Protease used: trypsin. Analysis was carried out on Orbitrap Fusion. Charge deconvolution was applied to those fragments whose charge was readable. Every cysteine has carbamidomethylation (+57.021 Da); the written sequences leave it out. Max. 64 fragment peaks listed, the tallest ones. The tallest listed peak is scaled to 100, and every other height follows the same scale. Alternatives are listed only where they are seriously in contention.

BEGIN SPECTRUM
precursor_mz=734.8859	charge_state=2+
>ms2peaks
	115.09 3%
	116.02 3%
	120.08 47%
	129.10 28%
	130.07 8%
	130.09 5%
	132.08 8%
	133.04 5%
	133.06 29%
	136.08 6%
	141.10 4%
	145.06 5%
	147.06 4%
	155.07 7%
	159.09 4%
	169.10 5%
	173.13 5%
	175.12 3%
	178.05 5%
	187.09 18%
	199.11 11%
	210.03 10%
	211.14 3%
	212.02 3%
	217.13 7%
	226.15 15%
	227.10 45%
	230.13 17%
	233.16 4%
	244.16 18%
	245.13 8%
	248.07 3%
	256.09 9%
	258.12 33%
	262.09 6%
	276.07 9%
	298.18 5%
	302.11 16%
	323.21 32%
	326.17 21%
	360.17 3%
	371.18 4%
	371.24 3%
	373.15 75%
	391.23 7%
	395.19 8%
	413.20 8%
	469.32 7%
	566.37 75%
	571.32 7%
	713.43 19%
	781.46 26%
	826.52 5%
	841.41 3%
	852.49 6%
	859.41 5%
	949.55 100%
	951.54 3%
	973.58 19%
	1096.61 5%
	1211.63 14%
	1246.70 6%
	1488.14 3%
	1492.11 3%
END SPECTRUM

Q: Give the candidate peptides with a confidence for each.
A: AWDFPAPIAEVPR - 0.99

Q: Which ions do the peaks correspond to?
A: 175.12: y1 | 371.24: y3 | 571.32: y5 | 781.46: y7 | 391.23: y7²⁺ | 852.49: y8 | 949.55: y9 | 1096.61: y10 | 1211.63: y11 | 258.12: b2 | 373.15: b3 | 230.13: a2 | 326.17: internal EVP | 120.08: imm. F | 159.09: imm. W

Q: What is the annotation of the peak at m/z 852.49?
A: The annotation at m/z 852.49 is y8, which stands for the last 8 residues (APIAEVPR), charge 1+.

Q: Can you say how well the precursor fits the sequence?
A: Expected m/z 734.8828; deviation +4.2 ppm.

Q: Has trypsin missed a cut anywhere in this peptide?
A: There are none.

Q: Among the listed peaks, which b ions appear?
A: b2 and b3.